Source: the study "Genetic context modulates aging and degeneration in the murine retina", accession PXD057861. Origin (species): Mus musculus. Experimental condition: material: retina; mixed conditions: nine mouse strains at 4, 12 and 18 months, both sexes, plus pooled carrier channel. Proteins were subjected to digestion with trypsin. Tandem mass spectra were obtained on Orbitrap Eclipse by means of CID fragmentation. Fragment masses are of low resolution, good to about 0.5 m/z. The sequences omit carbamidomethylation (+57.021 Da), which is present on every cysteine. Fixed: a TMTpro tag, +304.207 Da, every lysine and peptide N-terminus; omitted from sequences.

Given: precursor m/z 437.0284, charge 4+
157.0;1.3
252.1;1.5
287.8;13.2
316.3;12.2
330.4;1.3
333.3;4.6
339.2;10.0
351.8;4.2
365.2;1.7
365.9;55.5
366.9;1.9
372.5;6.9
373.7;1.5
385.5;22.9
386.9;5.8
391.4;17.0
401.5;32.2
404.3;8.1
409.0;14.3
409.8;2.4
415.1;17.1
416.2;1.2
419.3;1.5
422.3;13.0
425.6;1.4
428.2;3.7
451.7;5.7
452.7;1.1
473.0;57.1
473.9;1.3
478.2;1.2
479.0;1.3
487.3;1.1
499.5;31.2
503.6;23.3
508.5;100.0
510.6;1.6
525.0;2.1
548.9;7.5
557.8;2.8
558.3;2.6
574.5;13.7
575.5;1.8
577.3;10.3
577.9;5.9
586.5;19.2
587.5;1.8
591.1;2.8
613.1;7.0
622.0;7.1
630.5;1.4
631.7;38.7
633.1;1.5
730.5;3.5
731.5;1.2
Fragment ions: 386.9 -> y4^2 | 422.3 -> y5^2 +A | 473.0 -> y6^2 +T | 508.5 -> y7^2 +A | 558.3 -> y8^2 +V | 586.5 -> y9^2 +G | 391.4 -> y9^3 | 622.0 -> y10^2 +A | 415.1 -> y10^3 | 404.3 -> b1 +V | 503.6 -> b2 +V | 574.5 -> b3 +A | 287.8 -> b3^2 | 631.7 -> b4 +G | 730.5 -> b5 +V | 365.9 -> b5^2 | 401.5 -> b6^2 +A | 499.5 -> y7-H2O^2 | 613.1 -> y10-H2O^2 | 575.5 -> b3 isotope | 731.5 -> b5 isotope
Top hit: VVAGVATALAHK [confident]
Modified residues: only the fixed ones | Elemental formula: C67[13C]14H139N17[15N]4O20 | Monoisotopic mass: 1744.0856 Da | Error: -0.7 ppm | Matched intensity: 76%